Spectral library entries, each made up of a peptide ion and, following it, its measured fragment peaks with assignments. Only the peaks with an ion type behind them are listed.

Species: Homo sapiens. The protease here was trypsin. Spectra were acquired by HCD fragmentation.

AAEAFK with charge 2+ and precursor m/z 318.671
	(115.087,61.2%) [a(2)]
	(120.081,10.4%) [Imm-F]
	(129.102,14.4%) [y(1)-H2O]
	(130.086,10.3%) [y(1)-NH3]
	(143.082,45.5%) [b(2)]
	(147.113,22.9%) [y(1)]
	(173.092,3.6%) [int AE-CO]
	(201.087,12.5%) [int AE]
	(272.125,6.7%) [b(3)]
	(276.171,5.0%) [y(2)-H2O]
	(294.181,21.2%) [y(2)]
	(330.145,1.2%) [int EAF-H2O]
	(348.155,2.1%) [int EAF]
	(365.218,31.2%) [y(3)]
	(476.251,43.2%) [y(4)-H2O]
	(494.261,100.0%) [y(4)]
	(565.298,50.2%) [y(5)]
Probability correct: 99%

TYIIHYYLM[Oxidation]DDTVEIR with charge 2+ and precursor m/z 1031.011
	(110.072,12.7%) [Imm-H]
	(175.120,21.0%) [y(1)]
	(237.124,15.5%) [a(2)]
	(265.120,36.8%) [b(2)]
	(288.204,37.9%) [y(2)]
	(301.131,4.6%) [int HY]
	(378.204,55.2%) [b(3)]
	(414.216,4.1%) [int IHY]
	(417.248,18.3%) [y(3)]
	(491.289,13.8%) [b(4)]
	(600.354,15.5%) [a(5)]
	(610.337,6.4%) [b(5)-H2O]
	(617.363,31.1%) [y(5)]
	(628.349,53.3%) [b(5)]
	(732.394,24.5%) [y(6)]
	(785.868,68.6%) [y(12)^2]
	(791.415,43.4%) [b(6)]
	(842.412,34.1%) [y(13)^2]
	(847.424,7.4%) [y(7)]
	(898.959,16.0%) [y(14)^2]
	(930.461,4.9%) [y(8)-CH4SO]
	(954.477,16.9%) [b(7)]
	(994.463,20.3%) [y(8)]
	(999.011,100.0%) [prec-CH4SO^2]
	(1021.998,19.9%) [prec-H2O^2]
	(1022.499,36.8%) [prec-NH3^2]
	(1107.540,17.3%) [y(9)]
	(1206.606,15.0%) [y(10)-CH4SO]
	(1270.612,51.2%) [y(10)]
	(1329.628,5.3%) [b(10)]
	(1369.669,15.9%) [y(11)-CH4SO]
	(1433.677,38.5%) [y(11)]
	(1444.636,5.3%) [b(11)]
Probability correct: 99%

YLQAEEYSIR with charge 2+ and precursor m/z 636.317
	(136.076,85.6%) [Imm-Y]
	(175.119,36.4%) [y(1)]
	(249.161,94.9%) [a(2)]
	(277.155,35.0%) [b(2)]
	(288.205,10.2%) [y(2)]
	(375.236,12.2%) [y(3)]
	(405.214,16.6%) [b(3)]
	(489.239,40.5%) [y(8)-H2O^2]
	(489.740,43.1%) [y(8)-H2O^2 iso1]
	(538.296,21.3%) [y(4)]
	(667.343,42.2%) [y(5)]
	(796.386,36.0%) [y(6)]
	(867.423,100.0%) [y(7)]
	(978.457,49.4%) [y(8)-NH3]
	(995.485,70.4%) [y(8)]
Probability correct: 99%